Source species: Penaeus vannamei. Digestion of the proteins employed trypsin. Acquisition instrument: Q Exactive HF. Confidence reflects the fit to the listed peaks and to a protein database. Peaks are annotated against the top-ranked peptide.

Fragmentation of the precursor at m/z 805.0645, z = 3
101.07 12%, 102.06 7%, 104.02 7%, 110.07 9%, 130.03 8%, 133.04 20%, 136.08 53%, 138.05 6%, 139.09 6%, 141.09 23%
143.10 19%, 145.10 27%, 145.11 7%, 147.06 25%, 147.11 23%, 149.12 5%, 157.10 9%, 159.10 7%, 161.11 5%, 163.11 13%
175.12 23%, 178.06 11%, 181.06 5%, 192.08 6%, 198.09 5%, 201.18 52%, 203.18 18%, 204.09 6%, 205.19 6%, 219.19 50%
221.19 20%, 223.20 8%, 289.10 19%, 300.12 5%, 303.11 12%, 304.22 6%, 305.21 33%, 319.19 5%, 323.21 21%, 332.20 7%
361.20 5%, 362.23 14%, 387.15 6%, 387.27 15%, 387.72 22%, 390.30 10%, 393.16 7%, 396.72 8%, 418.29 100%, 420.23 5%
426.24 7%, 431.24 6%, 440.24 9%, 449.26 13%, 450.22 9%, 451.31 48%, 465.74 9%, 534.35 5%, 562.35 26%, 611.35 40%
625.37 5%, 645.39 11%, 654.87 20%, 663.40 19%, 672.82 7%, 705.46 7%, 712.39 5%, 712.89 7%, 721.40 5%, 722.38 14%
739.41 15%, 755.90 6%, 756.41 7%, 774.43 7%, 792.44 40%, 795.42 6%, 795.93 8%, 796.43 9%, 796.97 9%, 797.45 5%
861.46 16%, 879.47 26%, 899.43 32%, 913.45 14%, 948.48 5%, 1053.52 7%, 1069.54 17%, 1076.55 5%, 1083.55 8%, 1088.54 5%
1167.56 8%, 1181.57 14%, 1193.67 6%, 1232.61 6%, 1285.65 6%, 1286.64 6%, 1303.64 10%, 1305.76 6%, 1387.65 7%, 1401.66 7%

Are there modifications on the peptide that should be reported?
Yes. To report: an iTRAQ 8-plex tag on the N-terminus, propionamide on C7, carbamidomethylation on C12, carbamidomethylation on C14 and an iTRAQ 8-plex tag on K15.

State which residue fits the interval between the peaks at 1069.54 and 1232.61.
Taking the difference yields 163.07, in agreement with tyrosine (Y), residue mass 163.06.

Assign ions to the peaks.
y1 at 451.31, y2 at 611.35, y3 at 739.41, y4 at 899.43, y4 2+ at 450.22, y6 at 1069.54, y7 at 1232.61, b1 at 362.23, b2 at 449.26, b3 at 562.35, b4 at 663.40, b5 at 792.44, b6 at 879.47, b7 at 1053.52, b8 at 1181.57, b10 at 1401.66, y3-H2O at 721.40, y3-NH3 at 722.38, b4-H2O at 645.39, b5-H2O at 774.43, b6-H2O at 861.46, a3 at 534.35, Q immonium at 101.07, E immonium at 102.06, C(cam) immonium at 133.04, Y immonium at 136.08

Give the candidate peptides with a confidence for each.
* [iTRAQ8plex]-GSLTESC[Propionamide]QYGIC[Carbamidomethyl]QC[Carbamidomethyl]K[iTRAQ8plex] (confidence 0.90)

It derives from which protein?
Putative basement membrane-specific heparan sulfate proteoglycan core protein isoform X11 (C7M84_005268, A0A3R7SUV3), residues 294 to 308.